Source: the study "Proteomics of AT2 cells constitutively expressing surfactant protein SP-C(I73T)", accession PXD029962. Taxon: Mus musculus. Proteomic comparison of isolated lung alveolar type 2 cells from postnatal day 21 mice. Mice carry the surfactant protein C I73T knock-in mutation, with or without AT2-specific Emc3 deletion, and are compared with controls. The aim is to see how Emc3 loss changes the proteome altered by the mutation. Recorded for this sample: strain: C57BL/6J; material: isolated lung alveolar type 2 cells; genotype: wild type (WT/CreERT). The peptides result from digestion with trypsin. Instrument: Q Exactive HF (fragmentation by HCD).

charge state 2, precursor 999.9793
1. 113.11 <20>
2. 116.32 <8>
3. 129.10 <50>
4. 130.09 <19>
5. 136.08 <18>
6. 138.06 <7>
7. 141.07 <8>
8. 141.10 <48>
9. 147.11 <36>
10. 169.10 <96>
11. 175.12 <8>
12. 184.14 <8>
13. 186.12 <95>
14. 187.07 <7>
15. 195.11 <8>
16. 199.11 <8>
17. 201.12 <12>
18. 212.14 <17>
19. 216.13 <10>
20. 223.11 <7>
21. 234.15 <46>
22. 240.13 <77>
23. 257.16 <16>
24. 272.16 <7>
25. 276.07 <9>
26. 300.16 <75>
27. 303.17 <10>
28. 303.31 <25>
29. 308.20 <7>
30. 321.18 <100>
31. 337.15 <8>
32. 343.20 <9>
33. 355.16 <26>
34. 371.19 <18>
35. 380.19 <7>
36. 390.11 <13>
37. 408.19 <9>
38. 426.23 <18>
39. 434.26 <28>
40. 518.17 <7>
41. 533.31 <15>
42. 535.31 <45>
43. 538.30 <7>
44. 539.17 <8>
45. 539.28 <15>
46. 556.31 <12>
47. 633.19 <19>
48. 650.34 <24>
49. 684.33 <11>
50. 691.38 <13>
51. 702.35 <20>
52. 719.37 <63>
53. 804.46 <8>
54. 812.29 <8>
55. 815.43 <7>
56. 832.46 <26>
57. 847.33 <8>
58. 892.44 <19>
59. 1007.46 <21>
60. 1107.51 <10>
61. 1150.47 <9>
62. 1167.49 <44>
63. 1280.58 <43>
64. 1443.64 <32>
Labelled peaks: y1 +K (147.11); y2 +S (234.15); y3 +S (321.18); y4 +I (434.26); y5 +T (535.31); y6 +D (650.34); y8 +NQ (892.44); y9 +D (1007.46); y10 +C[+57.0215] (1167.49); y11 +I (1280.58); y12 +Y (1443.64); b2 +AD (187.07); b3 +L (300.16); b4 +A (371.19); b5 +K[+57.0215] (556.31); b6 +Y (719.37); b7 +I (832.46); b9 +C[+57.0215]D (1107.51); y1-H2O (129.10); y1-NH3 (130.09); y2-H2O (216.13); y3-H2O (303.17); y10-NH3 (1150.47); b5-H2O (538.30); b5-NH3 (539.28); b6-NH3 (702.35); b7-NH3 (815.43); a3 (272.16); a4 (343.20); a6 (691.38); a7 (804.46); internal IS (201.12); internal AK[+57.0215] (257.16); internal C[+57.0215]D (276.07); internal C[+57.0215]DN (390.11); internal C[+57.0215]DNQ (518.17); internal LAK[+57.0215]Y (533.31); immonium Y (136.08)
Top hit: ADLAK[+57.0215]YIC[+57.0215]DNQDTISSK - 0.90
Modified residues: carbamidomethylation on K5 and carbamidomethylation on C8
Molecular formula: C83H135N23O32S
Precursor mass error: +3.8 ppm
Matched intensity: 62%
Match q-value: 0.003
From protein: Albumin (ALB, P02769)
Measured neutral mass: 1997.944 Da
Residues the ladder does not order: A1-D2, N10-Q11